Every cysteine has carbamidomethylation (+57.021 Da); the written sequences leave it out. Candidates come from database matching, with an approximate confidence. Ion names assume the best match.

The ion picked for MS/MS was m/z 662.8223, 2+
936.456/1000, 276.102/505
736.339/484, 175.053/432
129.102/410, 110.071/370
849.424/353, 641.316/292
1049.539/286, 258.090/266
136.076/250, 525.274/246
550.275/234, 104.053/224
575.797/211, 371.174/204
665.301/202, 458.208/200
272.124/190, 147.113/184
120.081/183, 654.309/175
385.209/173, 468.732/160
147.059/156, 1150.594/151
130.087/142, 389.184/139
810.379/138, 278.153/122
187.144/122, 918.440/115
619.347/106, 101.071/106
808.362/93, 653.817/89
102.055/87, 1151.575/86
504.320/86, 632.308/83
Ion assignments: 104.053: imm. M, 129.102: y1-H2O, 130.087: y1-NH3, 147.059: a1, 147.113: y1, 175.053: b1, 258.090: b2-H2O, 276.102: b2, 371.174: b3-H2O, 389.184: b3, 458.208: b4-H2O, 468.732: y8++, 525.274: y9++, 550.275: y4, 575.797: y10++, 653.817: precursor-H2O++, 654.309: precursor-NH3++, 665.301: y5, 736.339: y6, 849.424: y7, 918.440: y8-H2O, 936.456: y8, 1049.539: y9, 1150.594: y10
Match: (carb)-MTLSLADRCSK
How sure: secure
Monoisotopic mass: 1323.6275 Da | Precursor error: +1.9 ppm | Bonds covered: 8 of 10 | Organism: Homo sapiens

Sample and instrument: The specimen is from Homo sapiens. Recorded for this sample: strain: U2OS; treatment: untreated; time: 0 h; extract: His10-SUMO-2 conjugate purification (denaturing). For digestion, trypsin was used. Fragmentation was done with HCD.